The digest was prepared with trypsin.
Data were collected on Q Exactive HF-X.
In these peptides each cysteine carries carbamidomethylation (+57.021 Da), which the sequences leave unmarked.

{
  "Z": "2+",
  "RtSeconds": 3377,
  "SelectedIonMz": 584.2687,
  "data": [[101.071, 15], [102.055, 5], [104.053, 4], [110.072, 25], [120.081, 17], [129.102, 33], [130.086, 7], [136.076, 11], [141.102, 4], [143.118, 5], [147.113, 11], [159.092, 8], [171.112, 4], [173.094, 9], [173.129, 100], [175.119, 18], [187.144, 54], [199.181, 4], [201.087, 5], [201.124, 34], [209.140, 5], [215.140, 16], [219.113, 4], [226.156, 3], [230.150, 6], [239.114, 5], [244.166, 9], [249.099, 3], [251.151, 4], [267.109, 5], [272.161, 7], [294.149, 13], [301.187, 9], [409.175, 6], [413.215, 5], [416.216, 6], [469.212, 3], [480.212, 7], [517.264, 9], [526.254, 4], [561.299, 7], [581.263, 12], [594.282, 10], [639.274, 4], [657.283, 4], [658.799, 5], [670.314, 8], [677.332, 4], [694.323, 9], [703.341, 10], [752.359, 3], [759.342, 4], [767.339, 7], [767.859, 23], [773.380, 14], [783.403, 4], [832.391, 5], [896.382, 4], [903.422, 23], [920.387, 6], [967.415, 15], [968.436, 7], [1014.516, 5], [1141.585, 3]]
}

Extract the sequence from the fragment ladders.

The precursor sits at m/z 584.2687 with charge 2+, so the neutral mass is 1166.523 Da.

y ions, from the C-terminus, starting at water plus a proton (19.018):
y1 147.113: +128.095 = K
y2 294.149: +147.036 = M(+15.99)
y3 409.175: +115.026 = D
y4 480.212: +71.037 = A
y5 581.263: +101.051 = T
y6 767.339: +186.076 = W
y7 896.382: +129.043 = E
y8 967.415: +71.033 = A
Taking the last y ion from MH+ leaves 200.12 = a mass that would fit L/I + S, or T + V

For the b series, read from the N-terminus and start from a proton (1.007):
b2 201.124: +200.117 = a mass that would fit L/I + S, or T + V
b3 272.161: +71.037 = A

Sequence with mass gaps: <200.117>AEWTADM[Oxidation]K.

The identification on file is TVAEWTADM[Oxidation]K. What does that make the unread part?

200.117: TV, 200.116 by calculation
The peptide's calculated mass is 1166.528 Da.

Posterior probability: 0.99
Ion assignments: 173.129 (a2), 201.124 (b2), 129.102 (y1-H2O), 903.422 (y8-CH4SO), 967.415 (y8), 294.149 (y2), 581.263 (y5), 147.113 (y1), 703.341 (y6-CH4SO), 244.166 (a3), 517.264 (y5-CH4SO), 159.092 (imm W), 670.314 (b6-H2O), 767.339 (y6), 130.086 (y1-NH3), 272.161 (b3), 480.212 (y4), 409.175 (y3), 416.216 (y4-CH4SO), 230.150 (y2-CH4SO), 102.055 (imm E), 104.053 (imm M), 896.382 (y7)